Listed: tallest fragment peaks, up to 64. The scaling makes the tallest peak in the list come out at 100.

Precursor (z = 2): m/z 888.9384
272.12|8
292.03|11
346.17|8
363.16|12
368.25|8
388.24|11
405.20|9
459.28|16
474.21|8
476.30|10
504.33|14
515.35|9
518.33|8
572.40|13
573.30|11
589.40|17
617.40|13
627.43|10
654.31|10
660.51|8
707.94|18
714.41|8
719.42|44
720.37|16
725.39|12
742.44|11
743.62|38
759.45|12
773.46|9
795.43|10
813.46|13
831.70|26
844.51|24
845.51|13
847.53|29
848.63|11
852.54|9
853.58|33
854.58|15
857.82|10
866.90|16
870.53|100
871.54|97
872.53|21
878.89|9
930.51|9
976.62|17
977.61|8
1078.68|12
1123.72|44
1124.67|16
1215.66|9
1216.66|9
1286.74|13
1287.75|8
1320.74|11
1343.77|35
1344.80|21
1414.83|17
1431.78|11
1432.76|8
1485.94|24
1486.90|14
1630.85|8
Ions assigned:
- y9, 1123.72
- y6, 719.42
- y13 2+, 743.62
- y11, 1343.77
- y7, 847.53
- y13, 1485.94
- y11 13C, 1344.80
- y12, 1414.83
- y8, 976.62
- y6 13C, 720.37
- y9 13C, 1124.67
- y13 13C, 1486.90
- y10, 1286.74
- b3, 363.16
- y7 13C, 848.63
- b12, 1431.78
- b6, 654.31
- a7, 773.46
- b8, 930.51
- y10 13C, 1287.75
- b12 13C, 1432.76
- b5-NH3, 474.21
- y8 13C, 977.61
- b3-NH3 or y3, 346.17
- b14, 1630.85
Sequence: YQAAGYFEKPFEAQK (confident, 99%)
PTMs: none | Monoisotopic mass: 1775.8519 Da | Intensity explained: 39% | Bond coverage: 10 of 14 | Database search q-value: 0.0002 | Protein match: Response regulator (MXAN_6627, Q1CXX8) | Residues: 128-142 | Observed mass: 1775.862 Da

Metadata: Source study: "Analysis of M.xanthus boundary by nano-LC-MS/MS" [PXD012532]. Sample from Myxococcus xanthus DK 1622. Proteomics of Myxococcus xanthus colony boundaries formed between wild-type DK1622 and the incompatible immunity mutant ΔMXAN_0049 on agar plates. Cells from the boundary zone are compared with cells from non-boundary interaction zones (DK1622 against DK1622 and ΔMXAN_0049 against ΔMXAN_0049), with three biological replicates each. Experimental condition: strain: DK1622; material: colony cells from interaction zone; medium: CTT agar (1.5%); pairing: wild type with wild type (non-boundary); genotype: wild type. The protease used was trypsin. The instrument in this experiment was LTQ Orbitrap Velos; ions were fragmented by CID. Fragments were measured at unit resolution, so match them within 0.5 m/z.